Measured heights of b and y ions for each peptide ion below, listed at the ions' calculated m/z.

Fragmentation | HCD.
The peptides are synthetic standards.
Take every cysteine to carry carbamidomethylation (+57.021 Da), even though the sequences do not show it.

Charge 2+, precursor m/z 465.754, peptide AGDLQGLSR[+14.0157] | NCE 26
129.066 70 b2
189.135 50 y1
244.093 500 b3
276.167 130 y2
287.669 40 y5++
344.211 60 y6++
357.177 160 b4
389.251 60 y3
401.725 20 y7++
430.235 20 y8++
446.272 999 y4
485.235 70 b5
574.331 639 y5
687.415 140 y6
802.442 70 y7
859.463 40 y8

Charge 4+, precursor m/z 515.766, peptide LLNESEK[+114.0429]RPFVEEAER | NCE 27
175.119 180 y1
227.175 460 b2
304.162 110 y2
341.218 60 b3
375.199 350 y3
504.241 529 y4
519.607 90 b12+++
566.791 130 y9++
573.948 150 y13+++
611.962 999 y14+++
633.284 509 y5
649.657 969 y15+++
687.860 250 y10++
714.386 140 b11++
732.352 150 y6
752.381 160 y11++
795.897 819 y12++
860.418 300 y13++
917.440 110 y14++

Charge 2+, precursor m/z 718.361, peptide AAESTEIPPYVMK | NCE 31
143.081 140 b2
147.113 20 y1
272.124 70 b3
278.153 40 y2
359.156 20 b4
367.699 10 y6++
377.222 30 y3
460.204 20 b5
540.285 10 y4
589.246 40 b6
637.338 70 y5
702.330 10 b7
734.391 999 y6
847.475 140 y7
976.517 70 y8
1077.565 80 y9
1164.597 80 y10
1293.640 10 y11

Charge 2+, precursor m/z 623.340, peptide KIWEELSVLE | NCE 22
148.060 340 y1
242.186 10 b2
261.145 589 y2
360.213 30 y3
428.266 20 b3
443.737 30 b7++
447.245 60 y4
493.271 70 b8++
549.813 120 b9++
557.308 20 b4
560.329 20 y5
686.351 40 b5
689.372 10 y6
799.435 120 b6
818.414 10 y7
886.467 170 b7
985.535 999 b8
1004.494 10 y8
1098.619 400 b9

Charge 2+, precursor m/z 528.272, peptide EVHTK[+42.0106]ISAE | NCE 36
148.060 999 y1
219.098 420 y2
306.130 60 y3
319.169 30 b5++
366.177 240 b3
467.225 110 b4
637.330 539 b5
750.414 240 b6
837.446 140 b7
908.484 20 b8